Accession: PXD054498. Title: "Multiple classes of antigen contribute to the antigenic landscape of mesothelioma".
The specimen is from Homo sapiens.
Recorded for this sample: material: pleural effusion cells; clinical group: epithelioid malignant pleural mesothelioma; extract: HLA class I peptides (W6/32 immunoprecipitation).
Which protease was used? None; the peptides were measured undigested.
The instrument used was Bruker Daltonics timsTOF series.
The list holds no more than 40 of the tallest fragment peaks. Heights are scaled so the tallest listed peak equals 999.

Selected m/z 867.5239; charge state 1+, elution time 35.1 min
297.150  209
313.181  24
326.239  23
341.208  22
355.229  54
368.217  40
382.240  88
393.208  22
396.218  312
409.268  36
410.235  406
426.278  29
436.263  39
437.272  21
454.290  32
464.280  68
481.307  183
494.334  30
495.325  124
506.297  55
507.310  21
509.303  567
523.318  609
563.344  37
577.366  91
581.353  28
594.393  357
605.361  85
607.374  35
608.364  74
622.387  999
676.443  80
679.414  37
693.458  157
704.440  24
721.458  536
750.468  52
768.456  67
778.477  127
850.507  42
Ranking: {"VPAQLLVGA": "confident, 99%"}
Calculated mass: 866.5226 Da; Error: -6.8 ppm; Matched intensity: 81%; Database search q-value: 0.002; Protein: Monocyte differentiation antigen CD14 (CD14, P08571); Taxon: Homo sapiens; Neutral mass: 866.517 Da; Residues the ladder does not order: P2-Q4
Interpreted peaks:
297.150  209 [PAQ internal]
313.181  24 [AQL internal]
326.239  23 [LLV internal]
341.208  22 [unknown]
355.229  54 [QLL internal]
368.217  40 [unknown]
382.240  88 [unknown]
393.208  22 [unknown]
396.218  312 [b4]
409.268  36 [unknown]
410.235  406 [PAQL internal]
426.278  29 [unknown]
436.263  39 [unknown]
437.272  21 [unknown]
454.290  32 [unknown]
464.280  68 [unknown]
481.307  183 [a5]
494.334  30 [unknown]
495.325  124 [unknown]
506.297  55 [unknown]
507.310  21 [unknown]
509.303  567 [b5]
523.318  609 [PAQLL internal]
563.344  37 [unknown]
577.366  91 [unknown]
581.353  28 [unknown]
594.393  357 [a6]
605.361  85 [b6-NH3]
607.374  35 [unknown]
608.364  74 [unknown]
622.387  999 [b6]
676.443  80 [unknown]
679.414  37 [unknown]
693.458  157 [a7]
704.440  24 [unknown]
721.458  536 [b7]
750.468  52 [unknown]
768.456  67 [y8]
778.477  127 [b8]
850.507  42 [precursor-NH3]